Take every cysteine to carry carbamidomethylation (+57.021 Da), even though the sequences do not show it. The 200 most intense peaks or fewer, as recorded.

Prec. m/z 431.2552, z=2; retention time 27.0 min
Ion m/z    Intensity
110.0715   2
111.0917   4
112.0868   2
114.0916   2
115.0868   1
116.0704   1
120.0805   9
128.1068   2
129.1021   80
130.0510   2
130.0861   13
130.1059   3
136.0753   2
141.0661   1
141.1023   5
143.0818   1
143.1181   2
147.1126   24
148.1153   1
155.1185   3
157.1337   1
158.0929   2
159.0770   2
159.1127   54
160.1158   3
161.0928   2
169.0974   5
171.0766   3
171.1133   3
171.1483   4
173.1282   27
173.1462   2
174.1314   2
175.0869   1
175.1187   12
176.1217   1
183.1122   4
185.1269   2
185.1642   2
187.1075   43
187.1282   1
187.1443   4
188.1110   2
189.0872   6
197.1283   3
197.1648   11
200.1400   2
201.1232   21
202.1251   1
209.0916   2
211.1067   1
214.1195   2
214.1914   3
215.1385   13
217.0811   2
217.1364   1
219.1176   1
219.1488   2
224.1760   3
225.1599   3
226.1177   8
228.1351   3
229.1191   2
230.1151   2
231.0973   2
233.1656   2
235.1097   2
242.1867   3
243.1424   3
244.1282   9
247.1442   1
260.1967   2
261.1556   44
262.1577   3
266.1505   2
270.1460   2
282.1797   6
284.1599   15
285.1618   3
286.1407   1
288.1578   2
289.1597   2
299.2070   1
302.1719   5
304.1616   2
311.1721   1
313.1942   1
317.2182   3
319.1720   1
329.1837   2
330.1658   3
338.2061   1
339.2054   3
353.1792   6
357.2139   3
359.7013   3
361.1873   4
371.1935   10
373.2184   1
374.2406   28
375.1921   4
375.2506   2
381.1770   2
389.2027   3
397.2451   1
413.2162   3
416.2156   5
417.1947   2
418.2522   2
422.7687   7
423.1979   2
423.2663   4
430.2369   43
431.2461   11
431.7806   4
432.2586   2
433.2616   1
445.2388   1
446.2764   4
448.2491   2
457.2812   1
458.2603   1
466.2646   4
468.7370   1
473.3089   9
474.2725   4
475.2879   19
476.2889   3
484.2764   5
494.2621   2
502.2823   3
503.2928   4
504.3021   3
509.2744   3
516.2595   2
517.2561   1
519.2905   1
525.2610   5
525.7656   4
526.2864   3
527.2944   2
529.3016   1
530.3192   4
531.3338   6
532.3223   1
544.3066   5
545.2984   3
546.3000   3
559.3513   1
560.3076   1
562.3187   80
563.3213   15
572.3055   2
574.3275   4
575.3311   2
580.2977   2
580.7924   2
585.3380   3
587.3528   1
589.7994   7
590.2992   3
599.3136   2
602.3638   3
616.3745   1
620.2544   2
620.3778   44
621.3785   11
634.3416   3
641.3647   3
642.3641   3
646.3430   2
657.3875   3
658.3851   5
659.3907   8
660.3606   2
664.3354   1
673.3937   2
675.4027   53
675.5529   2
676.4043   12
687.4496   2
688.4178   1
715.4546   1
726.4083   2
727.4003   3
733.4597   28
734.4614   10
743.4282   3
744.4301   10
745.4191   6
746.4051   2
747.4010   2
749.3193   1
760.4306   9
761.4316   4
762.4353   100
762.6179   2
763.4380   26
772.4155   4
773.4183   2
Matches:
1. VSISTLNK, almost certain
Modified residues: none | Chemical formula: C37H68N10O13 | Share of listed intensity explained: 59% | Backbone bonds with an ion: 7 of 7 | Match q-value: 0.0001 | Order taken from the database: none
Fragment matches:
m/z 147.1126: y1
m/z 261.1556: y2
m/z 374.2406: y3
m/z 475.2879: y4
m/z 562.3187: y5
m/z 675.4027: y6
m/z 338.2061: y6++
m/z 762.4353: y7
m/z 187.1075: b2
m/z 129.1021: y1-H2O
m/z 130.0861: y1-NH3
m/z 244.1282: y2-NH3
m/z 357.2139: y3-NH3
m/z 457.2812: y4-H2O
m/z 458.2603: y4-NH3
m/z 544.3066: y5-H2O
m/z 545.2984: y5-NH3
m/z 657.3875: y6-H2O
m/z 744.4301: y7-H2O
m/z 169.0974: b2-H2O
m/z 282.1797: b3-H2O
m/z 159.1127: a2
m/z 161.0928: int. ST-CO
m/z 171.0766: int. ST-H2O
m/z 173.1282: int. SI-CO
m/z 183.1122: int. SI-H2O
m/z 187.1443: int. TL-CO
m/z 189.0872: int. ST
m/z 197.1283: int. TL-H2O
m/z 200.1400: int. LN-CO
m/z 201.1232: int. SI
m/z 215.1385: int. TL
m/z 228.1351: int. LN
m/z 270.1460: int. SIS-H2O
m/z 284.1599: int. IST-H2O
m/z 288.1578: int. SIS
m/z 302.1719: int. IST
m/z 311.1721: int. TLN-H2O
m/z 329.1837: int. TLN
m/z 389.2027: int. SIST
m/z 416.2156: int. STLN
m/z 130.1059: y1-H2O isotope
m/z 148.1153: y1 isotope
m/z 160.1158: a2 isotope
m/z 174.1314: int. SI-CO isotope
m/z 188.1110: b2 isotope
m/z 202.1251: int. SI isotope
m/z 262.1577: y2 isotope
m/z 285.1618: int. IST-H2O isotope
m/z 476.2889: y4 isotope
m/z 563.3213: y5 isotope
m/z 676.4043: y6 isotope
m/z 763.4380: y7 isotope

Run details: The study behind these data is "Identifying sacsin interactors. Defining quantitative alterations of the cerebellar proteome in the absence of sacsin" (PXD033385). Species listed for the study: Homo sapiens and Mus musculus. Sample conditions: strain: C57BL/6; material: cerebellum; genotype: Sacs knockout; extract: whole tissue lysate (8 M urea); method: Orbitrap Exploris 480. Peptides were generated by digestion with trypsin. The experiment used HCD for fragmentation.